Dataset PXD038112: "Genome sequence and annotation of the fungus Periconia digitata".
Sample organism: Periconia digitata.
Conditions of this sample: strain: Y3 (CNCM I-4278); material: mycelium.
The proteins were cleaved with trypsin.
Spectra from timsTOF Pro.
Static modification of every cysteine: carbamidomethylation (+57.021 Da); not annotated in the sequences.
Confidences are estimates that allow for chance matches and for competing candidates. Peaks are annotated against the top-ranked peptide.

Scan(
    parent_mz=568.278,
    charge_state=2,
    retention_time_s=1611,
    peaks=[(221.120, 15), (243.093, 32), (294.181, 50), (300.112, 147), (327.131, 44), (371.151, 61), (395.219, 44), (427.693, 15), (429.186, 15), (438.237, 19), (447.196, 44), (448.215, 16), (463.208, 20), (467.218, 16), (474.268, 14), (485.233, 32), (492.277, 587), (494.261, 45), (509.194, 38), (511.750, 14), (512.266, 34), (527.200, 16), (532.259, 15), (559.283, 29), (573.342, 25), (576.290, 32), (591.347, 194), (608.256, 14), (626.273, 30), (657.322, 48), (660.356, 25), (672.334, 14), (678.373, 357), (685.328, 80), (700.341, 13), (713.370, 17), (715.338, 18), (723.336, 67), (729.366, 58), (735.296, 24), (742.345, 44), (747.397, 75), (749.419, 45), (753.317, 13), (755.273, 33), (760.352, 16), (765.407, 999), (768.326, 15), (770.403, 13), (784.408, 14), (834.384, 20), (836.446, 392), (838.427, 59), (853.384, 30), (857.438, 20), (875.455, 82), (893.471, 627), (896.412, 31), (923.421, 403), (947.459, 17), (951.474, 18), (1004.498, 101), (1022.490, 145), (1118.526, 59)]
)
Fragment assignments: 294.181 = y2 | 395.219 = y3 | 492.277 = y4 | 591.347 = y5 | 678.373 = y6 | 765.407 = y7 | 836.446 = y8 | 893.471 = y9 | 1022.490 = y10 | 511.750 = y10++ | 243.093 = b2 | 300.112 = b3 | 371.151 = b4 | 474.268 = y4-H2O | 573.342 = y5-H2O | 660.356 = y6-H2O | 747.397 = y7-H2O | 875.455 = y9-H2O | 438.237 = y9-H2O++ | 1004.498 = y10-H2O | 527.200 = b6-H2O | 626.273 = b7-H2O | 723.336 = b8-H2O | 559.283 = prec-H2O++
Proposed peptide: (ac)-AEGASSVPTFK (confident, 99%)
Modifications: acetylation on the N-terminus; Elemental formula: C50H78N12O18; Share of listed intensity explained: 73%; Bond coverage: 9 of 10; Measured neutral mass: 1134.541 Da